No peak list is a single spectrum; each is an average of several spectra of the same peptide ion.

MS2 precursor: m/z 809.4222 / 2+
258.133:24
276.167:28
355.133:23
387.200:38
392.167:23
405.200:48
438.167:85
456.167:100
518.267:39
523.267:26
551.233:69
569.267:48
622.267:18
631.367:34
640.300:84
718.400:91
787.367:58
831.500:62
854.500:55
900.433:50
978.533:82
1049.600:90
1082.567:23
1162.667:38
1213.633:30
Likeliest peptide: Q[Gln->pyro-Glu]GADTLAFISLLEEK
ID confidence: 99%
Calculated monoisotopic mass: 1616.8298 Da
Share of listed intensity explained: 88%
Annotation:
405.200	y3
518.267	y4
631.367	y5
718.400	y6
831.500	y7
978.533	y8
1049.600	y9
1162.667	y10
355.133	b4
456.167	b5
569.267	b6
640.300	b7
787.367	b8
900.433	b9
1213.633	b12
387.200	y3-H2O
438.167	b5-H2O
551.233	b6-H2O
622.267	b7-H2O
1082.567	b11-H2O

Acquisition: The sample was prepared from Rattus norvegicus. The method of fragmentation was CID.